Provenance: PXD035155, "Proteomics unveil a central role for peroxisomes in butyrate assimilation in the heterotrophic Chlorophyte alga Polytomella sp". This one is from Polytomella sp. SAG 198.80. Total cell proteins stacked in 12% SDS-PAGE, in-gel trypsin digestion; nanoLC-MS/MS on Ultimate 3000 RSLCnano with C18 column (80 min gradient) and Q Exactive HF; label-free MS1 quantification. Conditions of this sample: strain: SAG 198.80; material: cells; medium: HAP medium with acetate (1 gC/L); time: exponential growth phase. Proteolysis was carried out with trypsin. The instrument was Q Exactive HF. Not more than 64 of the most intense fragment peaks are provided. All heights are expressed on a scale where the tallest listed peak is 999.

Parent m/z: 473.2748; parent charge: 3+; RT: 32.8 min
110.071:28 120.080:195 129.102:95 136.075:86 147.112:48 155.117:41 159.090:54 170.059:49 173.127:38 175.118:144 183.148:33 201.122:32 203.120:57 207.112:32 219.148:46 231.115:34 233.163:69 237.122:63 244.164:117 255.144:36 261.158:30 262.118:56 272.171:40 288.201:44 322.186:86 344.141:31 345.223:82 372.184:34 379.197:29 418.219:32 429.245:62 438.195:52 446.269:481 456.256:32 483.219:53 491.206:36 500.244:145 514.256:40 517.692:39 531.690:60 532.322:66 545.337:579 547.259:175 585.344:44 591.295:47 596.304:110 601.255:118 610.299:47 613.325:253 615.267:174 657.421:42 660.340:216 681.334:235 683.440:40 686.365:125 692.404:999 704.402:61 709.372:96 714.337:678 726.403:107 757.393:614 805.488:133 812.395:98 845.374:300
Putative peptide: NKEQLLFVTGLR [99%]
Modified residues: none; Chemical formula: C64H108N18O18; Calculated mass: 1416.8089 Da; Error: -4.5 ppm; Matched intensity: 44%; Bonds covered: 9 of 11; Neutral mass: 1416.803 Da; Order taken from the database: N1-E3
Peak assignments:
692.404: y6
545.337: y5
446.269: y4
613.325: b5
120.080: Imm-F
500.244: b4
175.118: y1
805.488: y7
596.304: b5-NH3
726.403: b6
345.223: y3
233.163: internal LF-CO
429.245: y4-NH3
483.219: b4-NH3
288.201: y2
173.127: internal VT-CO
372.184: b3
201.122: internal VT
261.158: internal LF